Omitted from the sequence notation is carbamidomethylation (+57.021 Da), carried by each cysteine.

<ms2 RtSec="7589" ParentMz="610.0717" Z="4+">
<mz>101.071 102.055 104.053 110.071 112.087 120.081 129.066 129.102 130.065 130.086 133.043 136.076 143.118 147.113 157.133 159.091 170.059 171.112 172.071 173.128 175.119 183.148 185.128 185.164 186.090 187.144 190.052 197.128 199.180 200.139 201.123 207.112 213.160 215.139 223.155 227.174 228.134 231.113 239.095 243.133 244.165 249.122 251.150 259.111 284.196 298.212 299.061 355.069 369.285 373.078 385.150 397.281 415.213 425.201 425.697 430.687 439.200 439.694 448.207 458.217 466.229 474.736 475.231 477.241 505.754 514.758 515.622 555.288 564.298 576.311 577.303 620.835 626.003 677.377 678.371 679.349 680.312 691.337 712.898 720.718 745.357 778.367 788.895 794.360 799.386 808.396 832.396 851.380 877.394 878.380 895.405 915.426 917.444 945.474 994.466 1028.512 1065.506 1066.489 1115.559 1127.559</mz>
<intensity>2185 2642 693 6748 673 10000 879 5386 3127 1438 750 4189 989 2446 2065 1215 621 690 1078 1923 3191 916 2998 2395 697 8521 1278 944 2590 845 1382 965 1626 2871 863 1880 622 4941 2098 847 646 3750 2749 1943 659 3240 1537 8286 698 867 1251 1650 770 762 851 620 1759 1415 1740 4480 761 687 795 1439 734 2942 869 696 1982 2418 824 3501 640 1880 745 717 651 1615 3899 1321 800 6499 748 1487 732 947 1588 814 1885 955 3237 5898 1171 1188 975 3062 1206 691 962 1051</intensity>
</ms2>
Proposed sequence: EFGNLHNTVALLVLHSDVSSQR as its M+1 isotope
Posterior probability: 90%
Competing matches: none in contention
Modifications: none | Molecular formula: C106H170N32O34 | From protein: Ubiquitin carboxyl-terminal hydrolase 24 (USP24, Q9UPU5) | Position in protein: 2336-2357 | Protein's organism: Homo sapiens | Precursor neutral mass: 2436.258 Da (M+1 peak) | Order not fixed by the main ion series: E1-F2, G3-L5, H6-V9, S19-Q21
Ion assignments: 101.071 Imm-Q | 102.055 a1 | 110.071 Imm-H | 112.087 Imm-R-NH3 | 120.081 Imm-F | 143.118 int VA-CO | 157.133 int AL-CO | 171.112 int VA | 172.071 int GN | 173.128 int TV-CO | 175.119 y1 | 185.128 int AL | 185.164 int LV-CO | 199.180 int LL-CO | 200.139 int NL-CO | 201.123 int TV | 213.160 int LV | 223.155 int LH-CO | 227.174 int LL | 228.134 int NL | 249.122 a2 | 251.150 int LH | 284.196 int VAL | 298.212 int ALL | 397.281 int VALL | 448.207 b8-H2O++ | 458.217 y8++ | 477.241 y4 | 505.754 y9-H2O++ | 514.758 y9++ | 555.288 y10-H2O++ | 564.298 y10++ | 576.311 y5 | 620.835 y11++ | 626.003 y17+++ | 677.377 y12++ | 680.312 b6-H2O | 691.337 y6 | 712.898 y13++ | 720.718 y20+++ | 778.367 y7 | 794.360 b7-H2O | 895.405 b8-H2O | 915.426 y8 | 994.466 b9-H2O | 1028.512 y9 | 1065.506 b10-H2O | 1066.489 b10-NH3

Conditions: The biological source of the sample is Homo sapiens. Recorded for this sample: strain: primary erythroid progenitor (CFU-E) cells; material: whole cell lysate; clinical group: healthy donor; treatment: unstimulated, growth factor deprived; method: label-free LC-MS/MS, Q Exactive. Digested with trypsin. Fragmentation by HCD.